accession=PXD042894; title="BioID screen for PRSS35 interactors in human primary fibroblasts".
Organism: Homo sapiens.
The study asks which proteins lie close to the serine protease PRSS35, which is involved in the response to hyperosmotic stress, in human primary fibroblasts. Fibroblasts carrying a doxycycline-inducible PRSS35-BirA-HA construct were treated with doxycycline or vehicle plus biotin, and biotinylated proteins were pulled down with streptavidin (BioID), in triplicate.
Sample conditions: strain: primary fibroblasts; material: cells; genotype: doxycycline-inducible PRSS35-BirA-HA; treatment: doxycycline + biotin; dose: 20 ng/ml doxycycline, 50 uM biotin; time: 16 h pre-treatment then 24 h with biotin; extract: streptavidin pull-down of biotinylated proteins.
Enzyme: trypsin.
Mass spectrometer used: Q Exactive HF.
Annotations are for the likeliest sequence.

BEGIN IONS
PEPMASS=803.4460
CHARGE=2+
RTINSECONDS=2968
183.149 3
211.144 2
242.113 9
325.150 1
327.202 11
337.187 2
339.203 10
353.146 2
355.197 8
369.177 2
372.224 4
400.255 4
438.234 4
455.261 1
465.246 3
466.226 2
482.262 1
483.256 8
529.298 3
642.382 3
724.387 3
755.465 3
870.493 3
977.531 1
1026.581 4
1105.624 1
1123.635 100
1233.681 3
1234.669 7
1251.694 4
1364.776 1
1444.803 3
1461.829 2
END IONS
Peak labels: {"y3": 372.224, "y11": 1251.694, "b11": 1234.669, "y3-NH3": 355.197, "y4-NH3": 483.256, "y11-H2O": 1233.681}
ID: TRPHLASSQKQPQK (60%)